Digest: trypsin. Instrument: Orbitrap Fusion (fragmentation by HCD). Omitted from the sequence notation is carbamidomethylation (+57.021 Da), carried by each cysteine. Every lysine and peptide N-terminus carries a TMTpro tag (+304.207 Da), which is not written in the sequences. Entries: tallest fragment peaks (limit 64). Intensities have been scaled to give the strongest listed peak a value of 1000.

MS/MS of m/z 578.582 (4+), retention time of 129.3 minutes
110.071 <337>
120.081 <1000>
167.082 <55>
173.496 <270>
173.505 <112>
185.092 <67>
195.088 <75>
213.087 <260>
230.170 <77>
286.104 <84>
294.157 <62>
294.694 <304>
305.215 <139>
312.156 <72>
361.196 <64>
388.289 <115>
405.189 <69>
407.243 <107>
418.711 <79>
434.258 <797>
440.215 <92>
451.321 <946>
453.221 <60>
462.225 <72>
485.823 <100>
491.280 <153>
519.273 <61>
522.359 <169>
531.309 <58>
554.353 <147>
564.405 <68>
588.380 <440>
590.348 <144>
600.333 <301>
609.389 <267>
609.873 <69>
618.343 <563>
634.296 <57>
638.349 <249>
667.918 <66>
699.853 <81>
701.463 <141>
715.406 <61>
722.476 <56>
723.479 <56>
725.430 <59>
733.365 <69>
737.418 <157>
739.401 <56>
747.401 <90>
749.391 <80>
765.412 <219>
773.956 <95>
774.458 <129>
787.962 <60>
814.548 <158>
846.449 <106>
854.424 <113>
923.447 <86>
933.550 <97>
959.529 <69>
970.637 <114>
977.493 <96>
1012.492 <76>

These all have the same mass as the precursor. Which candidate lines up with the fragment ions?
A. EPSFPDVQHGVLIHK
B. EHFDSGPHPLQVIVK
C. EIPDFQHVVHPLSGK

Answer: A, EPSFPDVQHGVLIHK.

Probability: 99%
Ions assigned: 451.321 y1; 588.380 y2; 294.694 y2 2+; 701.463 y3; 814.548 y4; 970.637 y6; 485.823 y6 2+; 554.353 y7 2+; 667.918 y9 2+; 725.430 y10 2+; 773.956 y11 2+; 434.258 b1; 531.309 b2; 618.343 b3; 765.412 b4; 977.493 b6; 699.853 b10 2+; 749.391 b11 2+; 609.873 y8-NH3 2+; 600.333 b3-H2O; 747.401 b4-H2O; 590.348 a3; 737.418 a4; 167.082 int PS-H2O; 185.092 int PS; 195.088 int HG; 213.087 int PD; 294.157 int HGV; 312.156 int PDV; 407.243 int HGVL; 440.215 int PDVQ; 634.296 int PDVQHG; 110.071 imm(H); 120.081 imm(F); 305.215 whole tag; 774.458 y11 2+ isotope